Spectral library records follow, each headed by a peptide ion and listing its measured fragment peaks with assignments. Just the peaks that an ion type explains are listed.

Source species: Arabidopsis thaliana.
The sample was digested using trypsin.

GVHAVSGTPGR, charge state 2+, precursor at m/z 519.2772
175.119 -> I=11 [y1+]
181.108 -> I=10 [int(HA-CO)]
209.102 -> I=33 [int(HA)]
276.144 -> I=25 [b3-H2O+]
294.155 -> I=60 [b3+]
312.167 -> I=12 [y3-NH3+]
329.191 -> I=8 [y3+]
365.192 -> I=31 [b4+]
441.229 -> I=8 [y9++]
464.259 -> I=8 [b5+]
574.294 -> I=70 [y6+]
673.359 -> I=94 [y7+]
744.396 -> I=100 [y8+]
Est. probability: 0.99

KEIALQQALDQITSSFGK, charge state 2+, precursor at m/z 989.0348
147.112 -> I=11 [y1+]
185.125 -> I=9 [int(IA)]
204.133 -> I=32 [y2+]
240.132 -> I=32 [b2-H2O+]
242.147 -> I=10 [int(LQ)]
258.142 -> I=22 [b2+]
313.182 -> I=12 [int(ALQ)]
343.231 -> I=8 [a3+]
351.199 -> I=36 [y3+]
353.216 -> I=16 [b3-H2O+]
371.226 -> I=45 [b3+]
438.231 -> I=38 [y4+]
442.262 -> I=42 [b4+]
525.262 -> I=54 [y5+]
527.352 -> I=24 [a5+]
555.345 -> I=55 [b5+]
626.309 -> I=74 [y6+]
683.401 -> I=38 [b6+]
726.902 -> I=9 [b13++]
739.394 -> I=29 [y7+]
794.435 -> I=11 [b7-NH3+]
811.460 -> I=32 [b7+]
850.421 -> I=14 [y8-NH3+]
867.444 -> I=48 [y8+]
882.498 -> I=33 [b8+]
980.517 -> I=79 [precursor-NH3++]
982.475 -> I=62 [y9+]
1095.562 -> I=61 [y10+]
1110.608 -> I=45 [b10+]
1166.595 -> I=100 [y11+]
1238.663 -> I=29 [b11+]
1277.631 -> I=38 [y12-NH3+]
1294.652 -> I=79 [y12+]
1351.748 -> I=40 [b12+]
1405.686 -> I=55 [y13-NH3+]
1422.710 -> I=99 [y13+]
1452.783 -> I=21 [b13+]
1535.799 -> I=74 [y14+]
1606.826 -> I=87 [y15+]
1719.922 -> I=28 [y16+]
1848.953 -> I=16 [y17+]
Est. probability: 0.99

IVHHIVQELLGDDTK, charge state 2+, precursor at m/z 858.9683
147.112 -> I=13 [y1+]
213.160 -> I=6 [b2+]
215.138 -> I=8 [int(EL-CO)]
243.132 -> I=30 [int(EL)]
248.157 -> I=39 [y2+]
251.149 -> I=6 [int(HI)]
258.106 -> I=6 [int(QE)]
275.124 -> I=12 [int(HH)]
350.219 -> I=62 [b3+]
363.185 -> I=14 [y3+]
459.277 -> I=32 [a4+]
470.257 -> I=10 [b8-NH3++]
487.275 -> I=43 [b4+]
535.233 -> I=46 [y5+]
600.357 -> I=37 [b5+]
648.317 -> I=14 [y6+]
699.429 -> I=9 [b6+]
752.887 -> I=71 [y13++]
956.524 -> I=14 [b8+]
1117.564 -> I=69 [y10+]
1230.651 -> I=59 [y11+]
1367.713 -> I=100 [y12+]
Est. probability: 0.99

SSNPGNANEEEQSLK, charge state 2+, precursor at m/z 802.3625
147.112 -> I=3 [y1+]
155.081 -> I=2 [int(PG)]
157.060 -> I=2 [b2-H2O+]
175.071 -> I=2 [b2+]
243.108 -> I=1 [int(GNA)]
260.196 -> I=3 [y2+]
269.123 -> I=12 [int(NPG)]
271.104 -> I=2 [b3-H2O+]
272.086 -> I=1 [b3-NH3+]
289.113 -> I=2 [b3+]
340.160 -> I=7 [int(PGNA)]
347.227 -> I=10 [y3+]
475.285 -> I=7 [y4+]
540.200 -> I=3 [b6-NH3+]
604.325 -> I=9 [y5+]
649.795 -> I=14 [y12-NH3++]
658.307 -> I=100 [y12++]
733.371 -> I=10 [y6+]
862.411 -> I=14 [y7+]
976.454 -> I=36 [y8+]
1047.487 -> I=27 [y9+]
1161.533 -> I=20 [y10+]
1315.606 -> I=60 [y12+]
Est. probability: 0.99

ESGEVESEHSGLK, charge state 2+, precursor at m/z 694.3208
147.113 -> I=6 [y1+]
189.088 -> I=7 [a2+]
199.073 -> I=11 [b2-H2O+]
201.124 -> I=2 [int(EV-CO)]
217.083 -> I=7 [b2+]
229.119 -> I=8 [int(EV)]
256.093 -> I=6 [b3-H2O+]
274.102 -> I=16 [b3+]
286.141 -> I=7 [int(GEV)]
317.220 -> I=7 [y3+]
354.142 -> I=2 [int(SEH)]
375.152 -> I=2 [a4+]
385.137 -> I=29 [b4-H2O+]
403.148 -> I=13 [b4+]
404.252 -> I=18 [y4+]
474.223 -> I=2 [a5+]
484.206 -> I=8 [b5-H2O+]
493.253 -> I=3 [y9++]
502.219 -> I=3 [b5+]
523.301 -> I=2 [y5-H2O+]
541.312 -> I=16 [y5+]
586.284 -> I=15 [y11++]
629.800 -> I=8 [y12++]
670.354 -> I=9 [y6+]
685.319 -> I=30 [precursor-H2O++]
757.385 -> I=62 [y7+]
868.414 -> I=25 [y8-H2O+]
886.429 -> I=100 [y8+]
985.498 -> I=68 [y9+]
1114.547 -> I=3 [y10+]
1171.563 -> I=26 [y11+]
Est. probability: 0.99